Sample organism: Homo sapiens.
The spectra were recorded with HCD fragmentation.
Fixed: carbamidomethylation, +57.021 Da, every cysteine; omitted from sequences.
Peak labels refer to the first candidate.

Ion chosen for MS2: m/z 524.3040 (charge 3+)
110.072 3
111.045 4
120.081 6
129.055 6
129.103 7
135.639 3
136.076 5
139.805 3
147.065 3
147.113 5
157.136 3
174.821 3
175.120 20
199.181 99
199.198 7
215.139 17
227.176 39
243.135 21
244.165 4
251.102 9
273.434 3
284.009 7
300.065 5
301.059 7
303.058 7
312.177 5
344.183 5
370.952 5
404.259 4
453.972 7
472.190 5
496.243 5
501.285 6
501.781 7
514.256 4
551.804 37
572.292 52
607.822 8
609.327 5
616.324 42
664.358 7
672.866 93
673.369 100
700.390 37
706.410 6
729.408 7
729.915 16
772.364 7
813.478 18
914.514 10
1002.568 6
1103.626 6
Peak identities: 175.12: y1 +R, 312.18: y2 +H, 572.29: y4 +PY, 700.39: y5 +K, 813.48: y6 +I, 914.51: y7 +T, 501.29: y8++ +S, 551.80: y9++ +T, 616.32: y10++ +E, 672.87: y11++ +I, 729.41: y12++ +I, 227.18: b2 +LI, 607.82: y10-NH3++, 664.36: y11-NH3++, 199.18: a2, 215.14: int. TI, 243.14: int. IE, 344.18: int. IET, 110.07: immonium H, 136.08: immonium Y, 673.37: y11++ M+1
Possible identities:
1) LIIETSTIKPYHR (prob. 0.99)
Mass error: +1.5 ppm; Share of listed intensity explained: 78%; Protein: Phospholipid phosphatase 3 (PLPP3, O14495); Residues: 52-64; Precursor neutral mass: 1569.890 Da